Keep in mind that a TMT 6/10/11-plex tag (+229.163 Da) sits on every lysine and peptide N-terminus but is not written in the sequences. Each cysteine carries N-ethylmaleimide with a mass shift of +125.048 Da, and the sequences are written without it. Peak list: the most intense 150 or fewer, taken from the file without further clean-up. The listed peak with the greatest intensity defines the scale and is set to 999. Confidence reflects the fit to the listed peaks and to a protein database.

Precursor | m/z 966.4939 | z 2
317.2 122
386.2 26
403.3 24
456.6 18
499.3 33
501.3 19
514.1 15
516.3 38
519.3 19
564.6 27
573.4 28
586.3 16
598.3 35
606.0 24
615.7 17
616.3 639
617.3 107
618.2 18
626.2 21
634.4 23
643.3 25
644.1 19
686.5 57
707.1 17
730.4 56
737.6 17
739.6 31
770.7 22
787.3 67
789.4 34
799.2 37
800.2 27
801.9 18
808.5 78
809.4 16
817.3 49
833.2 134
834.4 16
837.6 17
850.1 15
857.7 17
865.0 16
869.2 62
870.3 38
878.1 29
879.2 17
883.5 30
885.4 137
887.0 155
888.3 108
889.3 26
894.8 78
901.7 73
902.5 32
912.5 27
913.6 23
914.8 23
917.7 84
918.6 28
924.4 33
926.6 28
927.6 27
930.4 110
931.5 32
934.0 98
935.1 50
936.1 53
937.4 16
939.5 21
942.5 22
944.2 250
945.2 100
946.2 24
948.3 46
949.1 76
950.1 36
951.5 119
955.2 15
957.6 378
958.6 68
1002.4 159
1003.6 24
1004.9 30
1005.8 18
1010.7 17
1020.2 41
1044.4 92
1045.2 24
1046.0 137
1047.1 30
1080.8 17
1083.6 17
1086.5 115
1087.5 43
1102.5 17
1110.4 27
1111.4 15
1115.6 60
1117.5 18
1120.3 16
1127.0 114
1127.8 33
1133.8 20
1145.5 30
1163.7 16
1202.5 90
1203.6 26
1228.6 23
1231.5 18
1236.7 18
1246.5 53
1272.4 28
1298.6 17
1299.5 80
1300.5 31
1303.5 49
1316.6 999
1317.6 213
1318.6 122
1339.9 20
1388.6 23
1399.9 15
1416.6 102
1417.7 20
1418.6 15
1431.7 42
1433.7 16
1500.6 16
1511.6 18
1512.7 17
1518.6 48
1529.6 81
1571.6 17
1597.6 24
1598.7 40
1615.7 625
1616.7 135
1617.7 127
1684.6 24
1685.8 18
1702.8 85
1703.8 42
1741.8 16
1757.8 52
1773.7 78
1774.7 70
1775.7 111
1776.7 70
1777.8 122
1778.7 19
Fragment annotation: 516.3 y3+ | 787.3 y6+ | 888.3 y7+ | 1002.4 y8+ | 1115.6 y9+ | 1202.5 y10+ | 1316.6 y11+ | 1431.7 y12+ | 1518.6 y13+ | 1615.7 y14+ | 317.2 b1+ | 616.3 b4+ | 730.4 b5+ | 817.3 b6+ | 930.4 b7+ | 1044.4 b8+ | 1145.5 b9+ | 1246.5 b10+ | 1303.5 b11+ | 1416.6 b12+ | 1529.6 b13+ | 1757.8 b14+ | 1299.5 y11-NH3+ | 1598.7 y14-NH3+ | 598.3 b4-H2O+ | 1228.6 b10-H2O+ | 386.2 a2+ | 789.4 a6+ | 957.6 precursor-H2O++ | 617.3 b4+ isotope | 889.3 y7+ isotope | 931.5 b7+ isotope | 1045.2 b8+ isotope | 1203.6 y10+ isotope | 1300.5 y11-NH3+ isotope | 1317.6 y11+ isotope | 1417.7 b12+ isotope | 1616.7 y14+ isotope
Sequence: SPSDNSLNTTGIICR
Confidence in the match: high
Next best: -
Formula: C77[13C]4H135N22[15N]O29S | Theoretical neutral mass: 1930.9621 Da | Precursor error: +5.8 ppm | Matched intensity: 51% | Bonds covered: 14 of 14 | Protein: Trafficking protein particle complex subunit 10 (Trappc10, Q3TLI0) | Location: 682-696 | Protein's organism: Mus musculus | Order taken from the database: none

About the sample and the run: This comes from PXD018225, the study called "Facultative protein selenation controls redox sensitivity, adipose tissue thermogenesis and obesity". The sample under study is from Mus musculus. Proteins were proteolysed with trypsin. Spectra were acquired by CID fragmentation; the instrument was LTQ Orbitrap Velos. Expect fragment mass errors of up to 0.5 m/z.